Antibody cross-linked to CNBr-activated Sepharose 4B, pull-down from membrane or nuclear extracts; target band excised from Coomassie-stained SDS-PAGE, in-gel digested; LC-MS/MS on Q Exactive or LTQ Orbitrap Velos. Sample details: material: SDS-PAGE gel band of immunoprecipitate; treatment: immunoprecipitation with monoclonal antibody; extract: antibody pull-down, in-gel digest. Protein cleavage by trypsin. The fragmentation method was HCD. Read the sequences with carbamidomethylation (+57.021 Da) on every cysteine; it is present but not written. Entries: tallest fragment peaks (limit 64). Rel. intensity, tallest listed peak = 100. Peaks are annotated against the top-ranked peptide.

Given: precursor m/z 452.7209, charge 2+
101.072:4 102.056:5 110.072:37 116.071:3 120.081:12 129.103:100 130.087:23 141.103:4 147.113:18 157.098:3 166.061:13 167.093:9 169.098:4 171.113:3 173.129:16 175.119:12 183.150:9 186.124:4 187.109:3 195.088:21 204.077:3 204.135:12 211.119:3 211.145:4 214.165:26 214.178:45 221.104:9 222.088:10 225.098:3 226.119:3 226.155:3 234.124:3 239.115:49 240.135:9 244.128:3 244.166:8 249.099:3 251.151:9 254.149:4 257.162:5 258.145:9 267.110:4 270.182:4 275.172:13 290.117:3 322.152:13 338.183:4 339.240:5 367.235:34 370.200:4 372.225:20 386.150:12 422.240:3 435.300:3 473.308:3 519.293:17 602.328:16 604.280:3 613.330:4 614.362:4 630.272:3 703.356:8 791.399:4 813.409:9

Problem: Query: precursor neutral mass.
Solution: Subtract 1.00728 from the m/z and multiply the result by 2: 903.427 Da.

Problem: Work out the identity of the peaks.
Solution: 101.072 is Q immonium, 110.072 is H immonium, 120.081 is F immonium, 129.103 is y1-H2O, 130.087 is y1-NH3, 147.113 is y1, 211.119 is a2, 221.104 is b2-H2O, 239.115 is b2, 257.162 is y2-H2O, 258.145 is y2-NH3, 275.172 is y2, 322.152 is b3-CH4SO, 386.150 is b3, 422.240 is y3, 519.293 is y4, 602.328 is y5-CH4SO, 630.272 is b5

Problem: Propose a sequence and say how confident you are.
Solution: THM[Oxidation]PFQK
Posterior probability: 99%
Alternatives: -

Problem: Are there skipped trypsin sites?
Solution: None.